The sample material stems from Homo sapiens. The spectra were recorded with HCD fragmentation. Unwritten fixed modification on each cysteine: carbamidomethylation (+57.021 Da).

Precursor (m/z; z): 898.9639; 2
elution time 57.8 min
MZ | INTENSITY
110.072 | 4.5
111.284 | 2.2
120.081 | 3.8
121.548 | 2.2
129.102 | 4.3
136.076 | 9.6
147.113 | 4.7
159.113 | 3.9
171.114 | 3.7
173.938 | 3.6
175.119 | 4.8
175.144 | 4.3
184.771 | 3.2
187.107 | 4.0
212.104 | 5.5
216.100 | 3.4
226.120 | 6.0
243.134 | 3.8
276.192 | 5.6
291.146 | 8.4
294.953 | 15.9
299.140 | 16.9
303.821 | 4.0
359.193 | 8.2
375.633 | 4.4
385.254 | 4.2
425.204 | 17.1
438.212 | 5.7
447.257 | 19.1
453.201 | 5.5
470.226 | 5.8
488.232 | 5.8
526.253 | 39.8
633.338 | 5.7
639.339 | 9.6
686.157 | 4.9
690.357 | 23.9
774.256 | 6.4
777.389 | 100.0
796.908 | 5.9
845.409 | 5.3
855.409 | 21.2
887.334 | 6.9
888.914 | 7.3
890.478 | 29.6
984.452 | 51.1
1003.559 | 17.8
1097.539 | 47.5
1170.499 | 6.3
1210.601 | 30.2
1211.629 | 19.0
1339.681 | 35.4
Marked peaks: 147.113 -> y1, 425.204 -> y3, 526.253 -> y4, 639.339 -> y5, 855.409 -> y7, 984.452 -> y8, 1097.539 -> y9, 1210.601 -> y10, 1339.681 -> y11, 187.107 -> b2, 129.102 -> y1-H2O, 796.908 -> y14-H2O++, 159.113 -> a2, 171.114 -> GL internal, 243.134 -> LE internal, 359.193 -> STGL internal, 136.076 -> imm. Y
Rank 1: VSTGLELLESEITYDK
ID confidence: 99%
Mods: none
Formula: C79H129N17O30
Monoisotopic mass: 1795.9091 Da
Mass error: +2.3 ppm
Observed mass: 1795.913 Da
Residues the ladder does not order: V1-S2, T3-L5, S10-E11, Y14-D15